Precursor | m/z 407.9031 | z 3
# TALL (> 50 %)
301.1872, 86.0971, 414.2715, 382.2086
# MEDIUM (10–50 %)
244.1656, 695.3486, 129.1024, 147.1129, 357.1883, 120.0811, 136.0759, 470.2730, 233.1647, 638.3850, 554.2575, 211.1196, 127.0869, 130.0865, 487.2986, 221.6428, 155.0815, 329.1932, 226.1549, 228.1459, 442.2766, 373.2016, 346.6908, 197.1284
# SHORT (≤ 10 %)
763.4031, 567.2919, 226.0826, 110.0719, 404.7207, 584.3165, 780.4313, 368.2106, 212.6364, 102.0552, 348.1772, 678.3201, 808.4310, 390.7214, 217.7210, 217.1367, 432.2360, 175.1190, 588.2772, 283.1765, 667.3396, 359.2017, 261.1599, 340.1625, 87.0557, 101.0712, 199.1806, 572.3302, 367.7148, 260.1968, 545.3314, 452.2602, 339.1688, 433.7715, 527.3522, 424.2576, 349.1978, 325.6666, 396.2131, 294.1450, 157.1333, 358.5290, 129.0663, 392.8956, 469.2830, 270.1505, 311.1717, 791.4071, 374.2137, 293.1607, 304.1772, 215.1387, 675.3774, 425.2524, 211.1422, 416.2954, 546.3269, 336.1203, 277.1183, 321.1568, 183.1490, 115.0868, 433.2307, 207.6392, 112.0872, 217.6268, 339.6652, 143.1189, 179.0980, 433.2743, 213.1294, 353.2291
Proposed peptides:
  ARELNQ[-17.0265]LLGPK [0.55]
  ARELN[-17.0265]QLLGPK [0.30]
Source protein: N-acyl-aromatic-L-amino acid amidohydrolase (carboxylate-forming) (Acy3, Q91XE4) | Observed mass: 1220.687 Da
Peak identities under the best match:
imm. L/I 86.0971
imm. N 87.0557
imm. E 102.0552
imm. R-NH3 112.0872
internal-GP-CO 127.0869
y_1-H2O 129.1024
y_1-NH3 130.0865
y_1 147.1129
internal-GP 155.0815
b_3²⁺ 179.0980
y_4²⁺ 207.6392
b_2-NH3 211.1196
internal-NQ[-17.0265] 226.0826
y_2-H2O 226.1549
b_2 228.1459
y_2 244.1656
y_3-H2O 283.1765
y_3 301.1872
a_3 329.1932
b_6-H2O²⁺ 339.1688
b_6-NH3²⁺ 339.6652
b_3-NH3 340.1625
b_6²⁺ 348.1772
b_3 357.1883
b_7²⁺ 404.7207
y_4 414.2715
a_4 442.2766
b_4-H2O 452.2602
b_4 470.2730
y_5 527.3522
b_5-NH3 567.2919
b_5 584.3165
y_6 638.3850
b_6-NH3 678.3201
b_6 695.3486
a_7 780.4313
b_7-NH3 791.4071
b_7 808.4310

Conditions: This sample is of Mus musculus origin. Conditions of this sample: strain: NRAS-mutated mouse melanoma cells; material: cultured melanoma cells; medium: HAM F-12 with 10% fetal bovine serum; extract: anti-ARAF immunoprecipitation, on-bead tryptic digest. The peptides result from digestion with trypsin. Measured on Q Exactive HF-X (HCD).